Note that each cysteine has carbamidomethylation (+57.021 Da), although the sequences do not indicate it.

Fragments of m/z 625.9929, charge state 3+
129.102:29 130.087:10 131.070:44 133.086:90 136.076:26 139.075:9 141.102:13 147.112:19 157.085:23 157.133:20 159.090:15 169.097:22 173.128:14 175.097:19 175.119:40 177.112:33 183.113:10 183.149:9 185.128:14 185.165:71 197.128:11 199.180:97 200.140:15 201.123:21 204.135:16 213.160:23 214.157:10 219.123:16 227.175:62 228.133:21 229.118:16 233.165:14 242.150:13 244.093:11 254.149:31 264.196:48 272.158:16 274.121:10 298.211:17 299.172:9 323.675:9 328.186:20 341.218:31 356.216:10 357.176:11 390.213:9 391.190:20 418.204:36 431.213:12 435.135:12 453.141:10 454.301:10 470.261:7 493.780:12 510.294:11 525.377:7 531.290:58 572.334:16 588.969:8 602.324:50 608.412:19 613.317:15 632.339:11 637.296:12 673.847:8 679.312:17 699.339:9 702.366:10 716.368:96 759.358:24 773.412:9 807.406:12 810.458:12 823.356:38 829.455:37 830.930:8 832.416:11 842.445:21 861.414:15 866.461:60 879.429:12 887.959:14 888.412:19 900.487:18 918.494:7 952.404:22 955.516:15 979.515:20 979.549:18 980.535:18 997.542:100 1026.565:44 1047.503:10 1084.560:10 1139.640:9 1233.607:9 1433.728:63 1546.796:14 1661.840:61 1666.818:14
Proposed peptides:
1) LIEYCLSPAINALQDR | near certain
Share of listed intensity explained: 32%
Neutral mass: 1874.957 Da
Marked peaks:
imm Y	136.08
y1	175.12
a2	199.18
b2	227.18
int(AIN)	299.17
b3	356.22
int(LQD)	357.18
y3	418.20
int(EYC-H2O)	435.14
int(EYC)	453.14
y4	531.29
y5	602.32
b5	679.31
y6-NH3	699.34
y6	716.37
y7	829.46
b7-H2O	861.41
b7	879.43
y8	900.49
y9	997.54
y10	1084.56

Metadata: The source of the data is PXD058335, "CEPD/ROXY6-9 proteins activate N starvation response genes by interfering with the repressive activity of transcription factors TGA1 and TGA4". Species of origin: Arabidopsis thaliana. Sample details: strain: Col-0; material: root; treatment: biotin 150 µM, 1 h; extract: streptavidin pull-down of biotinylated proteins. Enzyme: trypsin. Recorded on Q Exactive HF. Processing: isotope clusters collapsed and converted to charge 1; other peaks left as measured.